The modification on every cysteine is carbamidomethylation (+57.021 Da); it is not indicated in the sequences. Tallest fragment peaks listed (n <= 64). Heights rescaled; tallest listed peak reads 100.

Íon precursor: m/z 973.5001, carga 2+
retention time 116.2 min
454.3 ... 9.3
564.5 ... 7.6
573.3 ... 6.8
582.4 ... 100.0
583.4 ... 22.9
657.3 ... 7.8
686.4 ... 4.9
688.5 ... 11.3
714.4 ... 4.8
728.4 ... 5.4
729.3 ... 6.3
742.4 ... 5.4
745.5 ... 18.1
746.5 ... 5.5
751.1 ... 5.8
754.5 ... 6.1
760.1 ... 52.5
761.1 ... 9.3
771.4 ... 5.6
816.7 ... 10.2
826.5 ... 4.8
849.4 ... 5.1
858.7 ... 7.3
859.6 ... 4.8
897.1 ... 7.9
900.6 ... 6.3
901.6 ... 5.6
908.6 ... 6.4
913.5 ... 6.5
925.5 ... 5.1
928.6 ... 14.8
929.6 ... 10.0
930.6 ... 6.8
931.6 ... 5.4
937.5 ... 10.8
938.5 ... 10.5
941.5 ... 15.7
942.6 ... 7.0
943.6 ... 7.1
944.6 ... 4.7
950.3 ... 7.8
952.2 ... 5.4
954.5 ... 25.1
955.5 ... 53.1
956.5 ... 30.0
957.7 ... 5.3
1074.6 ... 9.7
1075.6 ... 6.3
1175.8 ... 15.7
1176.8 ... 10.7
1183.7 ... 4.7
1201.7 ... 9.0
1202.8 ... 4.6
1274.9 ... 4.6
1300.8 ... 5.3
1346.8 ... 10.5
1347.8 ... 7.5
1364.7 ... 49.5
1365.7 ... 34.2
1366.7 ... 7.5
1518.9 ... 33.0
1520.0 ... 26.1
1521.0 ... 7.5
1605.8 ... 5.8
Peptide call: AQDLPM(+15.99)VTSELYPPQLK (confident, 99%)
Formula: C87H140N20O28S; Calculated mass: 1944.9867 Da; Intensity explained: 57%; Bonds covered: 8 of 16; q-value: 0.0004; Neutral mass: 1944.986 Da; Residues the ladder does not order: A1-D3, P5-M6, S9-E10, P13-K17
Fragment matches: {"564.5": "y5-H2O", "582.4": "y5", "583.4": "y5 iso1", "745.5": "y6", "746.5": "y6 iso1", "754.5": "b7-NH3", "760.1": "y13++", "771.4": "b7", "816.7": "y14++", "858.7": "y7", "859.6": "y7 iso1", "941.5": "b9-H2O", "1074.6": "y9", "1075.6": "y9 iso1", "1175.8": "y10", "1176.8": "y10 iso1", "1183.7": "b11-H2O", "1201.7": "b11", "1202.8": "b11 iso1", "1274.9": "y11", "1346.8": "b12-H2O", "1364.7": "b12", "1365.7": "b12 iso1", "1518.9": "y13", "1520.0": "y13 iso1"}

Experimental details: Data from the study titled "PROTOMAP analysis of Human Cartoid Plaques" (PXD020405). organism=Homo sapiens. The enzyme used for digestion was trypsin. Fragmentation was carried out by CID. Low-resolution MS/MS; allow 0.5 m/z on fragment masses.